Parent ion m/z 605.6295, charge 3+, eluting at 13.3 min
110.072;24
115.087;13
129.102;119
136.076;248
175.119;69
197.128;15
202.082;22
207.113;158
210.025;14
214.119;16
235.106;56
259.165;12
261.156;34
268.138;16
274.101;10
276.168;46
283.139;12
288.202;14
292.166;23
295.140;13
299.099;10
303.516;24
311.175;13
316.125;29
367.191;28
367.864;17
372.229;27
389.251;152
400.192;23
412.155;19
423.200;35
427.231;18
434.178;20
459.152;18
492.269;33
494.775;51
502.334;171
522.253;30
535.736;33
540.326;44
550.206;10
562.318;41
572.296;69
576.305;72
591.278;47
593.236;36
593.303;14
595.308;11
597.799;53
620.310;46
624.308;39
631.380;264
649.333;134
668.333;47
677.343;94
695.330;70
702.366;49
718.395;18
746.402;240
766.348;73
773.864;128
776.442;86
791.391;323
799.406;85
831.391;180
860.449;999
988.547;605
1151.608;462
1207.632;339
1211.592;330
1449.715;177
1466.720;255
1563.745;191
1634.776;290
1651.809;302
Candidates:
1. YANNSNYKNDEIITR (very strong, 99%)
Mods: none
Monoisotopic mass: 1813.8595 Da
Mass error: +4.0 ppm
Intensity explained: 63%
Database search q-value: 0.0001
Protein's organism: Chlamydomonas reinhardtii
Precursor neutral mass: 1813.867 Da
Identified fragments: 175.119 y1 +R | 276.168 y2 +T | 389.251 y3 +I | 502.334 y4 +I | 631.380 y5 +E | 746.402 y6 +D | 860.449 y7 +N | 988.547 y8 +K | 494.775 y8²⁺ | 1151.608 y9 +Y | 576.305 y9²⁺ | 1466.720 y12 +NSN | 1651.809 y14 +AN | 235.106 b2 +YA | 372.229 y3-NH3 | 668.333 y11-NH3²⁺ | 1449.715 y12-NH3 | 1563.745 y13-NH3 | 1634.776 y14-NH3 | 207.113 a2 | 202.082 int. NS | 292.166 int. YK | 316.125 int. NNS | 136.076 imm(Y)

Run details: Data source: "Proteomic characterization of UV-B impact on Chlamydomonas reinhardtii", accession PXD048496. Taxonomy: Chlamydomonas reinhardtii. Recorded for this sample: material: cells, membrane-enriched pellet; treatment: control (UV-B blocked); time: 16 h; medium: High Salt Medium. The protease used was trypsin. The instrument in this experiment was Q Exactive HF.